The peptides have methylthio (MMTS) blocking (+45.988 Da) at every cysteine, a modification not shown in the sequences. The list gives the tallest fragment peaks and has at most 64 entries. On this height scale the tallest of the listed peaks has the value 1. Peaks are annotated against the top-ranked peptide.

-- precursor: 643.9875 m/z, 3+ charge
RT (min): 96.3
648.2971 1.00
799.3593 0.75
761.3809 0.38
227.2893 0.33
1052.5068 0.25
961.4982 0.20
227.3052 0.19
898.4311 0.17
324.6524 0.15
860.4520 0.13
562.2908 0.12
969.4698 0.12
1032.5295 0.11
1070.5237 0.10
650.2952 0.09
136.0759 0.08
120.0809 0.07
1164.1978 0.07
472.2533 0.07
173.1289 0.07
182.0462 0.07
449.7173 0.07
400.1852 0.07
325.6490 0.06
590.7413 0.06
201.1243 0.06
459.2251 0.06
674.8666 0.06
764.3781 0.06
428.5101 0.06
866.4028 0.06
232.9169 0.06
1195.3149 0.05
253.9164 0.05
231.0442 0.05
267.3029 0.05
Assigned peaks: y5 648.2971, y5^2+ 324.6524, y6 761.3809, y7 860.4520, y8 961.4982, y9 1032.5295, b4 472.2533, b7 799.3593, b7^2+ 400.1852, b8 898.4311, b8^2+ 449.7173, b9 969.4698, b10 1070.5237, b10-H2O 1052.5068, int. VT-CO 173.1289, int. VT 201.1243
Leading candidate: DRVTPDDVATVIPNCLR (90%)
PTMs: only the fixed ones
Theoretical neutral mass: 1928.9448 Da
Precursor error: -2.1 ppm
Explained intensity: 68%
Bonds covered: 7 of 16
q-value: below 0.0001
Precursor neutral mass: 1928.941 Da
Order not shown by the fragments: D1-T4, P5-D7, P13-R17

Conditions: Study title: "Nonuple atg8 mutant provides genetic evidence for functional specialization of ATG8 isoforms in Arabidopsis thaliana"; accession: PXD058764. The sample was obtained from Arabidopsis thaliana. Conditions of this sample: strain: Col-0; material: seedlings, 7-day-old; extract: streptavidin pull-down of biotinylated proteins, on-bead trypsin digest. The enzyme used for digestion was trypsin. Fragmentation was carried out by HCD, with Orbitrap Exploris 480 as the instrument.